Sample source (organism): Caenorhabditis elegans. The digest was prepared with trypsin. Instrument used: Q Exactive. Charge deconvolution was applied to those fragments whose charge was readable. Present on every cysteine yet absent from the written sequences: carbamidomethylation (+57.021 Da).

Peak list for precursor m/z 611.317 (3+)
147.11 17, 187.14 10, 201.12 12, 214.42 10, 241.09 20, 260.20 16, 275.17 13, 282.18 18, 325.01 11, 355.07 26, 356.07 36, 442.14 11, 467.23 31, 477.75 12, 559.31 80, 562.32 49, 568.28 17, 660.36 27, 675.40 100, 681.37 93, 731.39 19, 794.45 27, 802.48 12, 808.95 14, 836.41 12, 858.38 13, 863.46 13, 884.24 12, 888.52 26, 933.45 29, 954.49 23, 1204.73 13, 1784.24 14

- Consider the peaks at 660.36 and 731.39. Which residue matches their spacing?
  Difference 71.03, in line with alanine (A) (residue mass 71.04).

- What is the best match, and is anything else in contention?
  RPNEALLCFATPSDLK
ID confidence: confident, 99%

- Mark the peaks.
  y1 at 147.11; y2 at 260.20; b8^2+ at 477.75; y5 at 559.31; b5 at 568.28; y6 at 660.36; b6 at 681.37; y7 at 731.39; b7 at 794.45; b8 at 954.49

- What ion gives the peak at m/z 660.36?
  The signal at m/z 660.36 corresponds to y6, namely the last 6 residues (TPSDLK), charge 1+.

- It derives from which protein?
  Probable splicing factor, arginine/serine-rich 1 (rsp-1, Q23121), residues 164 to 179.

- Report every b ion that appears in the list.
  b5, b6, b7 and b8.

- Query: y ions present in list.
  y1, y2, y5, y6 and y7.